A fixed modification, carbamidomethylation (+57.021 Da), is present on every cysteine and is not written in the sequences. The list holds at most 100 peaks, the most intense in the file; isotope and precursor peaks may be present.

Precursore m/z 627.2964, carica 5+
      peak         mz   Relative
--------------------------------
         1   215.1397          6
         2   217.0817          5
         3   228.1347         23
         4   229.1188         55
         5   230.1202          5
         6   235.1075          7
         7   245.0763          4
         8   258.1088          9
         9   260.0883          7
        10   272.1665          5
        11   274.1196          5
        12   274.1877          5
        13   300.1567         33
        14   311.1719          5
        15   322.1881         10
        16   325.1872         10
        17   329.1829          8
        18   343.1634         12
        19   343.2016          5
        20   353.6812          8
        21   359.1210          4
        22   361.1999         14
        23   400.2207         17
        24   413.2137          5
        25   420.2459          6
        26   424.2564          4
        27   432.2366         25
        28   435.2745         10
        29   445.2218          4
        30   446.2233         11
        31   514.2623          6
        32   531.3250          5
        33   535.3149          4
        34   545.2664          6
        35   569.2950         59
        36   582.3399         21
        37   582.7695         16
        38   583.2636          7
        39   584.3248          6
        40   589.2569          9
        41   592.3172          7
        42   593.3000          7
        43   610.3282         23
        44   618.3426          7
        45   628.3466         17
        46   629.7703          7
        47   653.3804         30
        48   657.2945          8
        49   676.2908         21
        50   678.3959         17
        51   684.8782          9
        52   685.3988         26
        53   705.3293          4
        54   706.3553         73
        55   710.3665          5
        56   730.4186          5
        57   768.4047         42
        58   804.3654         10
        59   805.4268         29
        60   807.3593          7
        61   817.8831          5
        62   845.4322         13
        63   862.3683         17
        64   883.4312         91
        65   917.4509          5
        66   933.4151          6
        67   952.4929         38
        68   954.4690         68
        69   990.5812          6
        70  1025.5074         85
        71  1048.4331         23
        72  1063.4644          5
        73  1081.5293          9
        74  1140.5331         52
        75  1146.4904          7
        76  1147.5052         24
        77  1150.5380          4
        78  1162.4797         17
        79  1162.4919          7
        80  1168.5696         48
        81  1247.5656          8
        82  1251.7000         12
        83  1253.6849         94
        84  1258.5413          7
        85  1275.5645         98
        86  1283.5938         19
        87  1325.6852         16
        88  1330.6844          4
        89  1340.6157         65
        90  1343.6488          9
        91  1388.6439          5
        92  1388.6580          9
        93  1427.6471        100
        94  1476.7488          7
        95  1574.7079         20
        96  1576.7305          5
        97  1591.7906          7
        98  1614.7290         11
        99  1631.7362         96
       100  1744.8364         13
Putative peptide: LNDEFADRDAQILGFSGDSEFVHHAWR
Reliability: 99%
Next best: none found
Modifications: none
Calculated mass: 3131.4486 Da
Intensity explained: 42%
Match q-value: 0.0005
Protein match: Alkyl hydroperoxide reductase subunit C (SRIMR7_14270, A0ABY3YZ96)
Species: Streptomyces rimosus
Residues the ladder does not order: L1-N2, E4-A10, W26-R27
Fragment assignments: 361.1999 -> y2 | 432.2366 -> y3 | 569.2950 -> y4 | 706.3553 -> y5 | 353.6812 -> y5++ | 805.4268 -> y6 | 952.4929 -> y7 | 1081.5293 -> y8 | 1168.5696 -> y9 | 1283.5938 -> y10 | 1340.6157 -> y11 | 1427.6471 -> y12 | 1574.7079 -> y13 | 1631.7362 -> y14 | 1744.8364 -> y15 | 228.1347 -> b2 | 343.1634 -> b3 | 1147.5052 -> b10 | 1275.5645 -> b11 | 1388.6439 -> b12 | 705.3293 -> y12-H2O++ | 1258.5413 -> b11-NH3 | 629.7703 -> b11-NH3++ | 1247.5656 -> a11 | 217.0817 -> int(SE) | 235.1075 -> int(FS) | 245.0763 -> int(DE) | 260.0883 -> int(SGD) | 359.1210 -> int(NDE)

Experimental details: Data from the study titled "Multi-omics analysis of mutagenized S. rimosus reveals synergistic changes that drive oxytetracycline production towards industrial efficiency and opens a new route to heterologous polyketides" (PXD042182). This one is from Streptomyces rimosus subsp. rimosus. Sample conditions: material: cells. Enzyme used for proteolysis: trypsin. Instrument used: Q Exactive HF. Fragment peaks have been charge-reduced to 1+ wherever their charge could be determined.